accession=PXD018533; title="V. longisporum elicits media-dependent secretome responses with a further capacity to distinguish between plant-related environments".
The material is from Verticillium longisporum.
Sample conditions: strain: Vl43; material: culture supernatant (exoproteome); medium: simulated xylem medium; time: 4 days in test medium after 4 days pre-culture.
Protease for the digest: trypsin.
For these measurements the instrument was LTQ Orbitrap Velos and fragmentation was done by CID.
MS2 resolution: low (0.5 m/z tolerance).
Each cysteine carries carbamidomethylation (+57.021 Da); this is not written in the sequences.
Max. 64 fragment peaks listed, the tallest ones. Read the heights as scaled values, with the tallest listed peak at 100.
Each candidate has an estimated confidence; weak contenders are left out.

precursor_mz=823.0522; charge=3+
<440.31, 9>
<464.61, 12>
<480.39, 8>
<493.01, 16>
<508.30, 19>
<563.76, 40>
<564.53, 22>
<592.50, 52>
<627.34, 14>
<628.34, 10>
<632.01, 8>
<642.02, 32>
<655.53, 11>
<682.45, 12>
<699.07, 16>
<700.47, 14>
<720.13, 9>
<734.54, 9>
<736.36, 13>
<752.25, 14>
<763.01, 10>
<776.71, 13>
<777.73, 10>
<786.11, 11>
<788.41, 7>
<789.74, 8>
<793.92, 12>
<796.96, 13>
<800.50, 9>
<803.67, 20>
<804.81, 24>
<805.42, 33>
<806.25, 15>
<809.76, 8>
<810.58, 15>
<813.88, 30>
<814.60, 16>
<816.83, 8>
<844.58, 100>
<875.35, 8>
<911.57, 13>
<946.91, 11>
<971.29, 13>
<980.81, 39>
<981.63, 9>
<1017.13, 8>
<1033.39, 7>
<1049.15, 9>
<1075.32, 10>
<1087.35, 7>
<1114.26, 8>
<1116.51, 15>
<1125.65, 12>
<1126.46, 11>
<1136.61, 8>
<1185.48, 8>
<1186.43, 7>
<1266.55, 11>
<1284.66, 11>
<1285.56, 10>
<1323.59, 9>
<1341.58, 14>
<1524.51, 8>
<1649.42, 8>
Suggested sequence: not identified
Measured neutral mass: 2466.135 Da